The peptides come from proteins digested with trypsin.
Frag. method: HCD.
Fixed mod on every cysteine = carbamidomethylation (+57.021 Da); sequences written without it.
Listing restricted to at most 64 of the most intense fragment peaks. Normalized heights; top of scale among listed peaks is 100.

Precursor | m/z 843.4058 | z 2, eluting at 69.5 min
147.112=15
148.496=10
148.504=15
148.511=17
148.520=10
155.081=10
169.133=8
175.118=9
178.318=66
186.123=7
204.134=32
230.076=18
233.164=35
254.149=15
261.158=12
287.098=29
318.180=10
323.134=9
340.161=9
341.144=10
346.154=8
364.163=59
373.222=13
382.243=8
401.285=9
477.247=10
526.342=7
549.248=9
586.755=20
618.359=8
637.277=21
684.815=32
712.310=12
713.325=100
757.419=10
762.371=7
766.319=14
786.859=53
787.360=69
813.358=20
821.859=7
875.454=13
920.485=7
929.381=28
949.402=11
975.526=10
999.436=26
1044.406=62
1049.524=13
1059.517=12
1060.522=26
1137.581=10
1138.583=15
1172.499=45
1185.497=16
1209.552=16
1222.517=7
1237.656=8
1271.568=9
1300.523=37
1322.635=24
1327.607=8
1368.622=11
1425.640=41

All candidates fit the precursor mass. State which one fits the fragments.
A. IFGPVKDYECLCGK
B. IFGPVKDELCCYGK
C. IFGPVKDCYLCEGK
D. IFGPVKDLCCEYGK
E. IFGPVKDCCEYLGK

Answer: A

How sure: almost certain
Fragment annotation: 147.112: y1; 155.081: int. GP; 186.123: y2-H2O; 204.134: y2; 233.164: a2; 254.149: int. GPV; 261.158: b2; 318.180: b3; 346.154: y3-H2O; 364.163: y3; 382.243: int. GPVK; 477.247: y4; 586.755: y9++; 637.277: y5; 684.815: y11++; 713.325: y12++; 757.419: b7; 766.319: y6; 786.859: y13++; 787.360: y13++ M+1; 920.485: b8; 929.381: y7; 1044.406: y8; 1049.524: b9; 1172.499: y9; 1209.552: b10; 1271.568: y10; 1322.635: b11; 1368.622: y11; 1425.640: y12